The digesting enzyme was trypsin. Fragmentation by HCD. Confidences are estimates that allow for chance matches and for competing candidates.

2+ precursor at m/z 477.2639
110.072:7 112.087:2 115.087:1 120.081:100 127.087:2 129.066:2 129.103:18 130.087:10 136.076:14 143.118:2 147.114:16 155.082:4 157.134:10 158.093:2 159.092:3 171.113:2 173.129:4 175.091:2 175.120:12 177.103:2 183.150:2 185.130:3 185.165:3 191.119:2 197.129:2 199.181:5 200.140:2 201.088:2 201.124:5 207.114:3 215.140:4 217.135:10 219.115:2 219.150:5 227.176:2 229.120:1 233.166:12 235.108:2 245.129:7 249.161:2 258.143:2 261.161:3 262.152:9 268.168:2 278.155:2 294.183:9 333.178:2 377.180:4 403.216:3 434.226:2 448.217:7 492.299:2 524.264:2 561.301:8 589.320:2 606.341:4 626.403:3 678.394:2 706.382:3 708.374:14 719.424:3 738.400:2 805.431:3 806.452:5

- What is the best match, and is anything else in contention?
  FSINFGIR
Certainty: 98%
Competing matches: nothing close

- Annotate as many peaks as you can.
    120.081 immonium F
  175.120 y1
  806.452 y7
  606.341 y5
  719.424 y6
  207.114 a2
  158.093 y1-NH3
  235.108 b2
  492.299 y4
  589.320 y5-NH3
  112.087 immonium R-NH3

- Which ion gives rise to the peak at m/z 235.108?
  The ion b2 gives the peak at m/z 235.108; it corresponds to the first 2 residues (FS), charge 1+.

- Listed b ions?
  b2.

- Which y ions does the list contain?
  y1, y4, y5, y6 and y7.

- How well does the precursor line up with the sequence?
  Error in ppm: +0.2 (calculated m/z 477.2638).